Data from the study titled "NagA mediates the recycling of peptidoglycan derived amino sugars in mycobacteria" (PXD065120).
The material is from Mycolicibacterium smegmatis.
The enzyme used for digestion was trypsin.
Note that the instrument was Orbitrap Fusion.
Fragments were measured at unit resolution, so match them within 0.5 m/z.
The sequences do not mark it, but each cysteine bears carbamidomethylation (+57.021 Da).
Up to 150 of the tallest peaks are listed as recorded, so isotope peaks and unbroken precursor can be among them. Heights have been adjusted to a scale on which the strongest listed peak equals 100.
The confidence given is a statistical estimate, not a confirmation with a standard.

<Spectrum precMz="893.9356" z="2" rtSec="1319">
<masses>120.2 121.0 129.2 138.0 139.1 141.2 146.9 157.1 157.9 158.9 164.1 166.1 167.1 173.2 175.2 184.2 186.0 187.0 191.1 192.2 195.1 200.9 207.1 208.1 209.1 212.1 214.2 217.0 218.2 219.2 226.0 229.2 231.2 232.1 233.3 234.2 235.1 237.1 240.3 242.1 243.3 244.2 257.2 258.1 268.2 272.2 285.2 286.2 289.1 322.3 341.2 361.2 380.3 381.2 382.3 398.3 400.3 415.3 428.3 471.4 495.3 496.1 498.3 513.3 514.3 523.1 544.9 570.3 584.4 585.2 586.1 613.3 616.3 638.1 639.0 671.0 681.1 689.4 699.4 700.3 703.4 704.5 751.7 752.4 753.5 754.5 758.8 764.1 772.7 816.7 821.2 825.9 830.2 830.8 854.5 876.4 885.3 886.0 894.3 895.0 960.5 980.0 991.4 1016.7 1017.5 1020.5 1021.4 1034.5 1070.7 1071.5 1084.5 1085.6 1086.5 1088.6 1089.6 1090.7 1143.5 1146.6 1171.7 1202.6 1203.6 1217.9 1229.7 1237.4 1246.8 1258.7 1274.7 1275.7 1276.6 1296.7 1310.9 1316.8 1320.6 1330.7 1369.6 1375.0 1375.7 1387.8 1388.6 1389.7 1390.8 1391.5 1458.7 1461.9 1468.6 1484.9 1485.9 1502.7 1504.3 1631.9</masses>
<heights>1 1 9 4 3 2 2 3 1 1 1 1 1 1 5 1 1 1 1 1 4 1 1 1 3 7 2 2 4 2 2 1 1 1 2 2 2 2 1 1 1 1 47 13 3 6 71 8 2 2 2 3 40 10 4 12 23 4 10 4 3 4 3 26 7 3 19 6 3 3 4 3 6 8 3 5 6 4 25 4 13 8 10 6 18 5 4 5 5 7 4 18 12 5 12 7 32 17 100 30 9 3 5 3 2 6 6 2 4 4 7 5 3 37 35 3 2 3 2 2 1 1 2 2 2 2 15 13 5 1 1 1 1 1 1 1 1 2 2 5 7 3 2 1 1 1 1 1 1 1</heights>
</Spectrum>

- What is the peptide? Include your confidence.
    HFLDGEPHTHTDRPK (confidence 0.99)

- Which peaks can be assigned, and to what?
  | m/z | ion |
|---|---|
| 120.2 | F immonium |
| 129.2 | y1-18 |
| 244.2 | y2 |
| 257.2 | a2 |
| 285.2 | b2 |
| 380.3 | b3-18 |
| 381.2 | b3-18 M+1 |
| 398.3 | b3 |
| 400.3 | y3 |
| 495.3 | b4-18 |
| 498.3 | y4-17 |
| 513.3 | b4 |
| 514.3 | b4 M+1 |
| 544.9 | y9^2 |
| 570.3 | b5 |
| 616.3 | y5 |
| 638.1 | y11^2 |
| 699.4 | b6 |
| 700.3 | b6 M+1 |
| 753.5 | y6 |
| 754.5 | y6 M+1 |
| 854.5 | y7 |
| 885.3 | prec-18^2 |
| 1034.5 | b9 |
| 1070.7 | y9-18 |
| 1088.6 | y9 |
| 1171.7 | b10 |
| 1274.7 | y11 |
| 1275.7 | y11 M+1 |
| 1369.6 | b12-18 |
| 1387.8 | b12 |
| 1388.6 | b12 M+1 |
| 1389.7 | y12 |

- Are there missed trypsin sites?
  Zero.

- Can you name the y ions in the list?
  y2, y3, y5, y6, y7, y9, y11 and y12.

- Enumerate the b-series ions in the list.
  b2, b3, b4, b5, b6, b9, b10 and b12.